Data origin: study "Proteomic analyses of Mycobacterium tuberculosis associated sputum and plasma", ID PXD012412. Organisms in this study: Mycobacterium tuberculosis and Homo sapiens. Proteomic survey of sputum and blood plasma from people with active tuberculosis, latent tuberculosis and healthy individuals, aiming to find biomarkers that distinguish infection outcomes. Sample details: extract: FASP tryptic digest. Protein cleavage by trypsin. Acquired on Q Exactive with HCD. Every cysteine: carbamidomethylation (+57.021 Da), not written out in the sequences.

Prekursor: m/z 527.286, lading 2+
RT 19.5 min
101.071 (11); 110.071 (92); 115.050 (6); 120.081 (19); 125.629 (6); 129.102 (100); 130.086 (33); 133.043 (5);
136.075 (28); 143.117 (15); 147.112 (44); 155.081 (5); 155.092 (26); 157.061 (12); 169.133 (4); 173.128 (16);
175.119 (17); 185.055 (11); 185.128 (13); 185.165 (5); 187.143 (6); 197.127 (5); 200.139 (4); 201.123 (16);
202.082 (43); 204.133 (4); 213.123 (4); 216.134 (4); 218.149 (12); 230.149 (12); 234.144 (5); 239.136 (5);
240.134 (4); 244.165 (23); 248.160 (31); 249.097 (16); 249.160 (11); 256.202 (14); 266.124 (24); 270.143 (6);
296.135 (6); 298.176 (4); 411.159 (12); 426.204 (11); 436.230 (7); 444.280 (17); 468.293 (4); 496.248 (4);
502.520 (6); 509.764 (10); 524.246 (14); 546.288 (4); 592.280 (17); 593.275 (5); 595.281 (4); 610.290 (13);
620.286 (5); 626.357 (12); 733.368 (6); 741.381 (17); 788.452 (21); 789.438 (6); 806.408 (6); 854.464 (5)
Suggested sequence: HQGLSSPVTK, high, 99%
Bond coverage: 5 of 9
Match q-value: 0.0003
Specificity: one end was not made by the enzyme
Order not shown by the fragments: H1-Q2, G3-L4, P7-V8
Annotated peaks:
mz,ion
129.102,y1-H2O+
110.071,Imm-H
147.112,y1+
130.086,y1-NH3+
248.160,y2+
266.124,b2+
788.452,y8+
444.280,y4+
592.280,b6-H2O+
249.097,b2-NH3+
610.290,b6+
230.149,y2-H2O+
101.071,Imm-Q
436.230,b4+
806.408,b8+
593.275,b6-NH3+
298.176,PVT internal